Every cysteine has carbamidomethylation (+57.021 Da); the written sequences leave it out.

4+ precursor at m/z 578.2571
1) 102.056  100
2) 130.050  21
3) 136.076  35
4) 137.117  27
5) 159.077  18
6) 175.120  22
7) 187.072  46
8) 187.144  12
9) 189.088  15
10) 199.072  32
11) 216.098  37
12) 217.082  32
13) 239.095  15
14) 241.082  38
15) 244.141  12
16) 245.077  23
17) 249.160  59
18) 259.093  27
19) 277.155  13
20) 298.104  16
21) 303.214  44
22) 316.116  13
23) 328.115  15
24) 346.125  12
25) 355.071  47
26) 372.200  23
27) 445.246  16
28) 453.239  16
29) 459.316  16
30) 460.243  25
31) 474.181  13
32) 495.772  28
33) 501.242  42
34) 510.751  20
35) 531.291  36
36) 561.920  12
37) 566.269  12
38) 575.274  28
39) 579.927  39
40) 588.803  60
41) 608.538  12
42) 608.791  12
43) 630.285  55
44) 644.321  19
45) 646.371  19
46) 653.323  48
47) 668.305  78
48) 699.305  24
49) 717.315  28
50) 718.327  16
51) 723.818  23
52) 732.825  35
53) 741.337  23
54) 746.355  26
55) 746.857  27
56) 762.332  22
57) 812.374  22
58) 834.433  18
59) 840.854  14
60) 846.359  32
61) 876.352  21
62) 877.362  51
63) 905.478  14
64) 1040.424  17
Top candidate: RSQEESEEGEEDATSEVDKR (high)
Modified residues: none
Molecular formula: C89H144N28O44
Monoisotopic mass: 2308.9891 Da
Error: +4.4 ppm
Source protein: Secretogranin-1 (CHGB, P05060)
Protein positions: 258-277
Stretches of unproven order: R1-S2, G9-E10, T14-D18
Peak identities:
102.056	E immonium
175.120	y1
244.141	b2
298.104	int(EEG-18)
303.214	y2
316.116	int(EEG)
328.115	int(EES-18)
346.125	int(EES)
372.200	b3
453.239	y8^2+
474.181	int(SQEE)
501.242	b4
510.751	y9^2+
566.269	y10-18^2+
575.274	y10^2+
630.285	b5
668.305	y12^2+
699.305	b6-18
717.315	b6
723.818	y13-18^2+
732.825	y13^2+
834.433	y7
846.359	b7
905.478	y8

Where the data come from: The sample originates from Homo sapiens. Experimental condition: material: prostate tissue (FFPE radical prostatectomy); extract: whole cell protein extract, SAX fractionated; method: Super-SILAC spike-in reference, Q Exactive. Ions fragmented via HCD.